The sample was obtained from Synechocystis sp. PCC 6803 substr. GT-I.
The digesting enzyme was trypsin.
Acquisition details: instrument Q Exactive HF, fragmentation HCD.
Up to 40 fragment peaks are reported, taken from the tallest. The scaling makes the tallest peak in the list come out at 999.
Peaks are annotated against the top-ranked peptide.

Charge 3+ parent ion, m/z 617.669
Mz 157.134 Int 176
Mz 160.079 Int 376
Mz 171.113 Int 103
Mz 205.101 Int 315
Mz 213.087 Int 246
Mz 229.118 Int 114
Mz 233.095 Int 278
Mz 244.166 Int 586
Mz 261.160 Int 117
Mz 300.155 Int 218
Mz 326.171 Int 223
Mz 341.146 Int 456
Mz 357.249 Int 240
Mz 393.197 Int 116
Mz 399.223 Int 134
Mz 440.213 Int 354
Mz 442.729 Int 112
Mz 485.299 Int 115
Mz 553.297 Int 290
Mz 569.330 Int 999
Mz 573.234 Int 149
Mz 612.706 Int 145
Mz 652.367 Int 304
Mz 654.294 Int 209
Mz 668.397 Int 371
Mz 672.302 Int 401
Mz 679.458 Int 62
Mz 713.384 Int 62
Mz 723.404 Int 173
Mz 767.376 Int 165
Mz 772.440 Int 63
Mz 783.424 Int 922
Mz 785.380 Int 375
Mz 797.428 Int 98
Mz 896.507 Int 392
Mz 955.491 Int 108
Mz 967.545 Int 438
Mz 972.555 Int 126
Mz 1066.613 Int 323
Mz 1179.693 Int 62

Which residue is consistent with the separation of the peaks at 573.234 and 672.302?
The interval measures 99.068 and matches valine (V), residue mass 99.068.

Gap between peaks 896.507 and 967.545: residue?
It works out to 71.038, which fits alanine (A) (residue mass 71.037).

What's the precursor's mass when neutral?
The expression (m/z − 1.00728) × 3 evaluates to 1849.985 Da.

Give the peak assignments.
244.166 (y2); 357.249 (y3); 569.330 (y5); 668.397 (y6); 783.424 (y7); 896.507 (y8); 967.545 (y9); 1066.613 (y10); 1179.693 (y11); 233.095 (b2); 573.234 (b5); 672.302 (b6); 785.380 (b7); 955.491 (b9); 654.294 (b6-H2O); 767.376 (b7-H2O); 205.101 (a2); 171.113 (internal VA); 213.087 (internal PD); 229.118 (internal LD); 300.155 (internal ALD); 326.171 (internal PDL); 341.146 (internal PDQ); 399.223 (internal VALD); 440.213 (internal PDQV); 553.297 (internal PDQVI); 652.367 (internal PDQVIV)

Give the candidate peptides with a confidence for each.
#1 MTPDQVIVALDVPDLPK (high, 99%)

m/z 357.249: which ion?
m/z 357.249 corresponds to y3, i.e. the last 3 residues (LPK), charge 1+.

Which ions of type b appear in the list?
b2, b5, b6, b7 and b9.

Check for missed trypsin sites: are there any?
None.

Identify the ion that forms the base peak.
The peak at m/z 569.330 belongs to y5, i.e. the last 5 residues (PDLPK), charge 1+.